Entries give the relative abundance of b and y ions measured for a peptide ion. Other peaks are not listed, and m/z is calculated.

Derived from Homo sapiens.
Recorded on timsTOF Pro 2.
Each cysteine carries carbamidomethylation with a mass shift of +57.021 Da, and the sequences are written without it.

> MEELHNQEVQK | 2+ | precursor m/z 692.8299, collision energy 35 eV
390.133 81 b(3)
631.341 83 y(5)
640.276 100 b(5)
745.384 53 y(6)
754.319 46 b(6)
882.377 75 b(7)
882.443 62 y(7)
995.527 74 y(8)
1011.420 84 b(8)
1110.488 95 b(9)
1124.569 43 y(9)
1238.547 72 b(10)
1253.612 72 y(10)

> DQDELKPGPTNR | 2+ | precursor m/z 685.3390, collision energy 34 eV
359.120 40 b(3)
487.262 40 y(4)
488.162 68 b(4)
544.284 56 y(5)
601.246 65 b(5)
641.337 100 y(6)
769.432 45 y(7)
882.516 42 y(8)

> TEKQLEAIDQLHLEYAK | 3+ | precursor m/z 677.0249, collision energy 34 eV
231.098 41 b(2)
359.193 72 b(3)
501.274 70 y(8)^2
600.335 100 b(5)
615.330 69 y(10)^2
623.340 44 y(5)
650.848 69 y(11)^2
703.867 65 b(12)^2
715.370 83 y(12)^2
729.378 72 b(6)
760.399 64 y(6)
760.409 38 b(13)^2
771.912 35 y(13)^2
824.931 81 b(14)^2
835.941 60 y(14)^2
899.989 61 y(15)^2
941.981 86 b(16)^2
1001.541 16 y(8)
1116.568 38 y(9)
1300.690 70 y(11)

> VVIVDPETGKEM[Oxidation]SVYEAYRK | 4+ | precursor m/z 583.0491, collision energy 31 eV
312.228 48 b(3)
537.314 54 y(4)
666.357 55 y(5)
789.385 36 y(13)^2
829.420 79 y(6)
853.906 52 y(14)^2
902.433 100 y(15)^2
959.946 23 y(16)^2
1015.521 26 y(8)

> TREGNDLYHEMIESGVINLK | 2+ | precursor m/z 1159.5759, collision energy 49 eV
487.324 100 y(4)
586.392 56 y(5)
859.488 67 y(8)
1086.496 82 b(9)
1103.613 73 y(10)

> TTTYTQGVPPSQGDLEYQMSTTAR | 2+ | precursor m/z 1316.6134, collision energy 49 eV
535.283 100 y(5)
852.410 85 b(8)
1199.573 47 y(10)
1318.627 92 b(13)
1371.621 25 y(12)
1586.712 71 y(14)

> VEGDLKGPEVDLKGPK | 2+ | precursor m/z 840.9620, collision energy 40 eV
401.167 38 b(4)
514.251 47 b(5)
542.366 81 y(5)
642.346 71 b(6)
796.420 7 b(8)
1039.578 42 y(10)
1139.558 65 b(11)
1167.673 32 y(11)
1280.757 100 y(12)

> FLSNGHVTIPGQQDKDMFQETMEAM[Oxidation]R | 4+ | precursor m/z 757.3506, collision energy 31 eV
377.665 70 y(6)^2
393.191 42 y(3)
428.719 58 b(8)^2
442.186 11 y(7)^2
485.261 56 b(9)^2
506.215 80 y(8)^2
522.234 44 y(4)
562.298 4 b(11)^2
579.750 24 y(9)^2
626.328 74 b(12)^2
653.275 36 y(5)
656.315 42 b(6)
754.322 89 y(6)
856.431 32 b(8)
883.365 34 y(7)
888.373 65 y(14)^2
934.952 32 b(17)^2
969.515 100 b(9)
1008.486 62 b(18)^2
1011.423 61 y(8)
1029.440 55 y(17)^2
1072.515 38 b(19)^2
1123.589 23 b(11)
1137.036 55 b(20)^2
1186.040 39 y(20)^2
1187.560 72 b(21)^2
1254.569 24 y(21)^2
1289.532 4 y(10)

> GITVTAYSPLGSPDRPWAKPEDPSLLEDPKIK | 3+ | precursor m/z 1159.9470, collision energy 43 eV
485.345 65 y(4)
1060.081 78 y(18)^2
1060.567 95 b(11)
1139.667 55 y(10)
1170.087 100 b(22)^2

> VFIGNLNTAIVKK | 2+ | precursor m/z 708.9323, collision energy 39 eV
247.144 45 b(2)
275.208 33 y(2)
360.228 29 b(3)
374.276 22 y(3)
417.250 22 b(4)
487.360 63 y(4)
531.293 25 b(5)
558.397 53 y(5)
644.377 16 b(6)
659.445 47 y(6)
773.488 52 y(7)
859.467 29 b(8)
886.572 64 y(8)
930.504 28 b(9)
1000.615 39 y(9)
1057.636 100 y(10)
1170.720 53 y(11)
1317.789 14 y(12)

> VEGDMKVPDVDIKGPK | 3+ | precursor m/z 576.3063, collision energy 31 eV
532.207 69 b(5)
534.308 81 y(10)^2
542.366 75 y(5)
657.393 60 y(6)
660.302 64 b(6)
663.876 77 y(12)^2
749.900 100 y(14)^2
756.461 45 y(7)
759.371 83 b(7)
814.422 82 y(15)^2
871.488 59 y(8)
968.541 96 y(9)
971.450 20 b(9)
1067.609 41 y(10)